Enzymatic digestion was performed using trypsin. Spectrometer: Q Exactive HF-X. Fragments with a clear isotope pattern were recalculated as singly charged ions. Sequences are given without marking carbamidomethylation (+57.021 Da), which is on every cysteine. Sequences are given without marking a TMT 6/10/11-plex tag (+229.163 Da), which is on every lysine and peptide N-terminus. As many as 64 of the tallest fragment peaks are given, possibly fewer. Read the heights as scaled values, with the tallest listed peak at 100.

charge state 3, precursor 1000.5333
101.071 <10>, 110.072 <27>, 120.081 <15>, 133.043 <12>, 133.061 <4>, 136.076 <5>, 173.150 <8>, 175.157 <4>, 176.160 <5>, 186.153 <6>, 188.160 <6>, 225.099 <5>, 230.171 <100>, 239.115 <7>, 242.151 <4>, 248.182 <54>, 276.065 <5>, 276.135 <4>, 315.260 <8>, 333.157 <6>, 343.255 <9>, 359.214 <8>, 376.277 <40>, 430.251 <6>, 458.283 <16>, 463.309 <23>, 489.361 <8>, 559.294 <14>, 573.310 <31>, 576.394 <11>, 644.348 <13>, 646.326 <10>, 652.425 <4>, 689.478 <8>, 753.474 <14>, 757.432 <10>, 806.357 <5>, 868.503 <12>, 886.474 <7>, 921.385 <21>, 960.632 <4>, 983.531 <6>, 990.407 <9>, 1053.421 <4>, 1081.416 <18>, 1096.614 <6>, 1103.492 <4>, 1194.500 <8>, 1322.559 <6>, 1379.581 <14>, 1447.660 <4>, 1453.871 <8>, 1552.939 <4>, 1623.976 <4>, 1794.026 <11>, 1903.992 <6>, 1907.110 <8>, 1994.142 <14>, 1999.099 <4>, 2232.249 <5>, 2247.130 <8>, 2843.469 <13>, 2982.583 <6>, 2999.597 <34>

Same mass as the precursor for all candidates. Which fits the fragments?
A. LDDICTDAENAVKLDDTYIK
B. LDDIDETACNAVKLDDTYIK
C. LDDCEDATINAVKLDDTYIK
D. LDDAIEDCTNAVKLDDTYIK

D = LDDAIEDCTNAVKLDDTYIK.

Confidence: confident, 99%
Ion assignments: Imm-C(cam) 133.04, Imm-Y 136.08, tag ion 230.17, a(1) 315.26, b(1) 343.26, y(1) 376.28, b(2) 458.28, y(2) 489.36, b(3) 573.31, b(4) 644.35, y(3) 652.43, y(4) 753.47, b(5) 757.43, y(5) 868.50, b(6) 886.47, y(6) 983.53, y(7) 1096.61, b(11) 1447.66, y(8) 1453.87, y(9) 1552.94, y(10) 1623.98, b(13) 1903.99, y(13) 1999.10, b(16) 2247.13, prec 2999.60